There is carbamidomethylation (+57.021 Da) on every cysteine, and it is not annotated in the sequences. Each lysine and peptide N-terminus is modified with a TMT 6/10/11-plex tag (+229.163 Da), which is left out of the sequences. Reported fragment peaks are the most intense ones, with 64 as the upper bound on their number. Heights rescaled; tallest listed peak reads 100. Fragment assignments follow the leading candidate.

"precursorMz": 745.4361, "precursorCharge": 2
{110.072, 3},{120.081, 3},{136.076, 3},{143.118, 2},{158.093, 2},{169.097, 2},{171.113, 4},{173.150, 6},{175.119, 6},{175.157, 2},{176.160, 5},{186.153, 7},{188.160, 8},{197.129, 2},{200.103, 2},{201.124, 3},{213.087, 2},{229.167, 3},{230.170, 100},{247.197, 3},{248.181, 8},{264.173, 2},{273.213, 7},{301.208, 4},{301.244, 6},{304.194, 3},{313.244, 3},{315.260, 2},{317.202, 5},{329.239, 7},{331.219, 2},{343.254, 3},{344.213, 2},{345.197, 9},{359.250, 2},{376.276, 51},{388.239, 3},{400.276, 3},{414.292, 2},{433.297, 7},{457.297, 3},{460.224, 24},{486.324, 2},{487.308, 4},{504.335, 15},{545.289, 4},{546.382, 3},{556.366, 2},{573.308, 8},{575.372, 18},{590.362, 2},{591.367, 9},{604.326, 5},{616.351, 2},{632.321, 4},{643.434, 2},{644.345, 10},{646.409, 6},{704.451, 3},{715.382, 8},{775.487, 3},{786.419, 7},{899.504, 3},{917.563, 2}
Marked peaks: 376.276 (y1 +K); 433.297 (y2 +G); 504.335 (y3 +A); 591.367 (y4 +S); 704.451 (y5 +I); 775.487 (y6 +A); 917.563 (y8 +AA); 345.197 (b1 +D); 460.224 (b2 +D); 573.308 (b3 +L); 644.345 (b4 +A); 715.382 (b5 +A); 786.419 (b6 +A); 899.504 (b7 +I); 359.250 (y1-NH3); 486.324 (y3-H2O); 487.308 (y3-NH3); 344.213 (y5-NH3++); 317.202 (a1); 616.351 (a4); 230.170 (intact tag)
Matches:
1) DDLAAAISAGK (confidence 99%)
Chemical formula: C59[13C]8H114N14[15N]2O21
Error: +1.5 ppm
Backbone bonds with an ion: 10 of 10
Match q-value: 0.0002
Residues whose order the peaks leave open: none

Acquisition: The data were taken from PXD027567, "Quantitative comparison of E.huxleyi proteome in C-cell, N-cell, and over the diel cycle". Source organism: Emiliania huxleyi. Cells sonicated in SDS buffer, FASP/on-filter tryptic digest, TMT labelling, C18 desalting; nanoLC (EASY-nLC 1000, C18, 4 h gradient) on Q Exactive HF. The peptides result from digestion with trypsin. Peptides were fragmented with HCD and the spectra were recorded on Q Exactive HF.